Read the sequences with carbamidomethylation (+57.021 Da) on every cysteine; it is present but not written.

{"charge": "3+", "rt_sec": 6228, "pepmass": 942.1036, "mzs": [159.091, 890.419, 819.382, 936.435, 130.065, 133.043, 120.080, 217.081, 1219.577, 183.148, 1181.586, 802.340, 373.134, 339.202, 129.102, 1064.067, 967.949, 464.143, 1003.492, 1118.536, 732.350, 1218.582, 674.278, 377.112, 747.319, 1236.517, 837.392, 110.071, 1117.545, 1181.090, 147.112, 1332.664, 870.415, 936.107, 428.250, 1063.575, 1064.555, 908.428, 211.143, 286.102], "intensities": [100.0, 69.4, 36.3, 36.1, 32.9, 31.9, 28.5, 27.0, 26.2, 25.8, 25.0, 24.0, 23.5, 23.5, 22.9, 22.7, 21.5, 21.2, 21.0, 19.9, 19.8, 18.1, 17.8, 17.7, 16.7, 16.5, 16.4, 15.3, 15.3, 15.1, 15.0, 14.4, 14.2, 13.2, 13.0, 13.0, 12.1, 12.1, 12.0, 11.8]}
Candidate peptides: unassigned

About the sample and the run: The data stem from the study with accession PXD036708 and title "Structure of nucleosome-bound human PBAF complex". Derived from Homo sapiens. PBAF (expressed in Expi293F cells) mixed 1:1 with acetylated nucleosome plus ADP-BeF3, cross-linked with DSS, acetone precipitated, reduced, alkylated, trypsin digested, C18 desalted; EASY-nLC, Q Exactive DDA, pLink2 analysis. Sample conditions: strain: Expi293F; material: purified recombinant PBAF complex bound to acetylated nucleosome; treatment: DSS cross-linking with ADP-BeF3. The protein sample was treated with trypsin for digestion. The fragmentation method was HCD, and the measurements were made on Q Exactive.